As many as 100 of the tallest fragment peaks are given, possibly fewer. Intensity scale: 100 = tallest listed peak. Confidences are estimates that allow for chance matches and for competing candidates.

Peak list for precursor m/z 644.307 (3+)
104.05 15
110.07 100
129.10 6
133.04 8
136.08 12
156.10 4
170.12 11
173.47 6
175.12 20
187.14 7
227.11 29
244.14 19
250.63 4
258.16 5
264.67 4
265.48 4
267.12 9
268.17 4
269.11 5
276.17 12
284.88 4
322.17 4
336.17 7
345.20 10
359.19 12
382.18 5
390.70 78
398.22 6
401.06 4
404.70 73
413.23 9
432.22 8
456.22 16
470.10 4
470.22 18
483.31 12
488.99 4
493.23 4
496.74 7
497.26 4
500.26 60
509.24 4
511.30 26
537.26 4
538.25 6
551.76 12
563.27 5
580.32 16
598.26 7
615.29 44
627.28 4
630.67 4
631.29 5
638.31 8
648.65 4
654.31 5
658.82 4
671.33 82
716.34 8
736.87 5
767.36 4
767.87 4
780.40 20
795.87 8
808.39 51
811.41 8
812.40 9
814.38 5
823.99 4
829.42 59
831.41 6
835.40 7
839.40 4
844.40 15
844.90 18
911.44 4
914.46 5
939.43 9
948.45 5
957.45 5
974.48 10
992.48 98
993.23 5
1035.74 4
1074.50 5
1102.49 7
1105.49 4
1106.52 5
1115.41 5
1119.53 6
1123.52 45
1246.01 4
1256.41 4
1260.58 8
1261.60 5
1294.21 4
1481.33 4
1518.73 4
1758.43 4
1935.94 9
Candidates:
#1 SRPGLC(cam)HMYK(hib)DSHTR (90%)
Modifications: carbamidomethylation on C6 and hydroxyisobutyrylation on K10; Molecular formula: C80H127N27O25S2; Monoisotopic mass: 1929.8938 Da; Matched intensity: 72%; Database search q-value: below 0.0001; From protein: Isoform 4 of Myelin basic protein (Mbp, P04370-4); Residues: 74-88; Organism: Mus musculus; Measured neutral mass: 1929.899 Da; Residues whose order the peaks leave open: S1-R2
Fragment ions:
110.07  imm H
992.48  y7
671.33  b6
404.70  b7++
500.26  y4
829.42  y6
808.39  b7
1123.52  y8
615.29  y5
227.11  b2-NH3
511.30  b5
175.12  y1
244.14  b2
470.22  b8++
844.90  y13++ 13C
844.40  y13++
104.05  imm M
483.31  a5
276.17  y2
551.76  b9++
136.08  imm Y
974.48  y7-H2O
413.23  y3
939.43  b8
812.40  y6-NH3
133.04  imm C(cam)
638.31  parent-H2O+++
811.41  y6-H2O
716.34  b11++
1260.58  y9
795.87  y12++
1102.49  b9
336.17  b6++
598.26  y5-NH3
496.74  y7++
835.40  y13-H2O++
398.22  b4
654.31  b6-NH3
1074.50  a9
269.11  int(HM)
258.16  y2-H2O
563.27  y13+++
493.23  int(YK(hib)D)
509.24  int(MYK(hib))
767.36  y11++
268.17  int(PGL)
250.63  y4++
658.82  b10++

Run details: The sample comes from Mus musculus. Protease: trypsin. MS2 spectra: HCD, acquired on Q Exactive Plus.